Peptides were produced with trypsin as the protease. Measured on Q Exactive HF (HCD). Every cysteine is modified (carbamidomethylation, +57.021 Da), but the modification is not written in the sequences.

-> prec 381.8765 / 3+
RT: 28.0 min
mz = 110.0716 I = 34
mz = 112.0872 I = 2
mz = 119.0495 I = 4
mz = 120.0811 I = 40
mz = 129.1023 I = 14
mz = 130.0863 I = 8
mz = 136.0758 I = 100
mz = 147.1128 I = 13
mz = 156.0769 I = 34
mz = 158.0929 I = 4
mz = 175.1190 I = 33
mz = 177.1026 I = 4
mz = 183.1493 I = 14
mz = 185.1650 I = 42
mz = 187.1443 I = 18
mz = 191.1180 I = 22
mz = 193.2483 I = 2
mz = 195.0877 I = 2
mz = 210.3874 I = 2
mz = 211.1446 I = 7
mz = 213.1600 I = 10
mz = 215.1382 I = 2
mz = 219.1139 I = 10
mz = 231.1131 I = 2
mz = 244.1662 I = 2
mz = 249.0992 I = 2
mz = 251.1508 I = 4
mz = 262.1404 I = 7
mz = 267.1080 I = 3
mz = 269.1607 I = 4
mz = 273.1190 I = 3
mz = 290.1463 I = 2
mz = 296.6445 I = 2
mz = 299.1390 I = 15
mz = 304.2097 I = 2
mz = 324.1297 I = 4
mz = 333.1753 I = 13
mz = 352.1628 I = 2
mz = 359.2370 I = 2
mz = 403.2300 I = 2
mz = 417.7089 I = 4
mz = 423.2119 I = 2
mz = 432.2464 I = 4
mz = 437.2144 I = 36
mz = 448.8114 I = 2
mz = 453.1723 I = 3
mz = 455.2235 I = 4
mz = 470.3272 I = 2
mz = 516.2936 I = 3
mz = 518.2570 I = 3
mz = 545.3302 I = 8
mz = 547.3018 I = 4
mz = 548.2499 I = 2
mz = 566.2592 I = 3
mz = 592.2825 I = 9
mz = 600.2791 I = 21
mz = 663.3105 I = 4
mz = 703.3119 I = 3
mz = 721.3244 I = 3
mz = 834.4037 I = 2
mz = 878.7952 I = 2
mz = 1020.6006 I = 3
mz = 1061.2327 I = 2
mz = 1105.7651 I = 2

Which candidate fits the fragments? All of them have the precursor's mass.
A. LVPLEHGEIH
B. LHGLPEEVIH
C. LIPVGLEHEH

Choice A (LVPLEHGEIH). Matched b and y ions stand at 9 for A, 3 for B and 2 for C.

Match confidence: 99%
Peak assignments:
mz,ion
185.1650,a2
437.2144,y4-H2O
110.0716,immonium H
156.0769,y1
213.1600,b2
219.1139,y4-H2O(2+)
592.2825,y5
324.1297,internal EHG
251.1508,y2-H2O
455.2235,y4
269.1607,y2
663.3105,internal PLEHGE
417.7089,y7(2+)
453.1723,internal EHGE
721.3244,y6
703.3119,y6-H2O
296.6445,y5(2+)
834.4037,y7
352.1628,y6-H2O(2+)